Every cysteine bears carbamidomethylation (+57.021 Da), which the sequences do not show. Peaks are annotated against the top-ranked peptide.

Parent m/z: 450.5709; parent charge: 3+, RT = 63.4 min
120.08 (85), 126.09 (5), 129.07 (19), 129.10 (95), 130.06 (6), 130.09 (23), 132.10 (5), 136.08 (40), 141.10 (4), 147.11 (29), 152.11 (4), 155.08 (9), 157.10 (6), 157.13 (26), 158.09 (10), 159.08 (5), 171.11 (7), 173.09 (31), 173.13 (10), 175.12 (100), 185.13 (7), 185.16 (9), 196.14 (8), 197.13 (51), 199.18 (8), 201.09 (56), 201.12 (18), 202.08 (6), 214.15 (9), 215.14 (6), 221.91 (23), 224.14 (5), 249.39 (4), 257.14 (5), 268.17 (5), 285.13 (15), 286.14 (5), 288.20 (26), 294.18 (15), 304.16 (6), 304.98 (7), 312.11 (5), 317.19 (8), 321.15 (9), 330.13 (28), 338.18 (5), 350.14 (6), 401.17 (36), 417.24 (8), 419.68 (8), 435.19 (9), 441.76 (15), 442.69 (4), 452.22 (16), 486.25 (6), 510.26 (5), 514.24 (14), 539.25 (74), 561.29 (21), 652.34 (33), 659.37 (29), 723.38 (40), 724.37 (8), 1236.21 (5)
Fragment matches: 175.12 y(1) | 338.18 y(2) | 452.22 y(3) | 539.25 y(4) | 652.34 y(5) | 723.38 y(6) | 201.09 b(2) | 330.13 b(3) | 401.17 b(4) | 514.24 b(5) | 158.09 y(1)-NH3 | 321.15 y(2)-NH3 | 435.19 y(3)-NH3 | 173.09 a(2) | 157.13 internal AI-CO | 173.13 internal LS-CO | 185.13 internal AI | 201.12 internal LS | 202.08 internal SN | 136.08 immonium Y
Proposed sequence: AEEAIIALSNYR - 99%
PTMs: none
Elemental formula: C59H96N16O20
Calculated monoisotopic mass: 1348.6987 Da
Share of listed intensity explained: 47%
Bond coverage: 10 of 11
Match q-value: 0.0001
Protein: Phosphatidylinositol-3,5-bisphosphate 3-phosphatase MTMR3 (Mtmr3, Q8K296)
Residues the ladder does not order: A1-E2

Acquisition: Biological source: Mus musculus. Conditions of this sample: material: male germ cells; fraction: fraction 2. Protease used: trypsin. The instrument was Q Exactive HF, and the fragmentation method was HCD.